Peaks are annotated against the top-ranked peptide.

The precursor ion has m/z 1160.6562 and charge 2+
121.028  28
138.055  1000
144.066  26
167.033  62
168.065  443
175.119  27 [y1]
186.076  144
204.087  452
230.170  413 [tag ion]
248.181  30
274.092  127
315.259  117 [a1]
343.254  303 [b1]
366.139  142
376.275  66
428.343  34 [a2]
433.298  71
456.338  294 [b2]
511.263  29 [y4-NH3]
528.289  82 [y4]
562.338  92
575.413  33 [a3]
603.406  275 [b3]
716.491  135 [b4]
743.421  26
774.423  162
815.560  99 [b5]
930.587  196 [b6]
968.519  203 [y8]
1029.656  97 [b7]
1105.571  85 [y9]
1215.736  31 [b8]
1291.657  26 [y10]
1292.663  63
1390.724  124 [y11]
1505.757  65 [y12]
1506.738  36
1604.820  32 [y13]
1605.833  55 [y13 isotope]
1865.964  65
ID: (+229.16)-LIFIVDVWHPELTPQQR (prob. 99%)
Mass error: +1.6 ppm
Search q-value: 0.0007
From protein: Aspartyl/asparaginyl beta-hydroxylase (ASPH, Q12797)
Observed mass: 2319.298 Da

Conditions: Sampled organism(s): Homo sapiens. Experimental condition: material: lung tissue; clinical group: never-smoker lung adenocarcinoma without EGFR or ALK alteration; extract: tryptic peptides, high-pH reversed-phase fraction, global proteome; fraction: 2. The protease used was trypsin. The peptide ions were fragmented by HCD; the mass spectrometer was Q Exactive.